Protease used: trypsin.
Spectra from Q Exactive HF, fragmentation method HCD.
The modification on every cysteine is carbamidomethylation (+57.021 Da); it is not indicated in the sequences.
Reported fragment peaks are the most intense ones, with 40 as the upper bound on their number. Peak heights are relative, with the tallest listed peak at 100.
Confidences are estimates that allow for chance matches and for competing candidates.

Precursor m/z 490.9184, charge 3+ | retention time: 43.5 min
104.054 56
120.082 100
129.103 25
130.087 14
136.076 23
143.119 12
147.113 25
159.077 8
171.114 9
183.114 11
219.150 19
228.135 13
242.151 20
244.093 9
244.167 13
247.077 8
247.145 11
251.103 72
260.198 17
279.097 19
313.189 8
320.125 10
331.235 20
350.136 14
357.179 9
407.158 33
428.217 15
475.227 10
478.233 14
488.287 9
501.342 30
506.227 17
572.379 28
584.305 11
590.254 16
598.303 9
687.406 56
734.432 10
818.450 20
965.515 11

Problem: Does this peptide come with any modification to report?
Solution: Modifications to report: none.

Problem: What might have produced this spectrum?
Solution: DYAGVFMDAGLALK
Confidence: secure, 99%

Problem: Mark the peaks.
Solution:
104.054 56 Imm-M
120.082 100 Imm-F
129.103 25 y1-H2O
130.087 14 y1-NH3
136.076 23 Imm-Y
143.119 12 int GL-CO
147.113 25 y1
159.077 8 ?
171.114 9 int GL
183.114 11 ?
219.150 19 int VF-CO
228.135 13 int AGV
242.151 20 int AGL
244.093 9 int DAG
244.167 13 ?
247.077 8 int MD
247.145 11 int VF
251.103 72 a2
260.198 17 y2
279.097 19 b2
313.189 8 int AGLA
320.125 10 ?
331.235 20 y3
350.136 14 b3
357.179 9 int DAGL
407.158 33 b4
428.217 15 ?
475.227 10 ?
478.233 14 a5
488.287 9 ?
501.342 30 y5
506.227 17 b5
572.379 28 y6
584.305 11 ?
590.254 16 ?
598.303 9 ?
687.406 56 y7
734.432 10 ?
818.450 20 y8
965.515 11 y9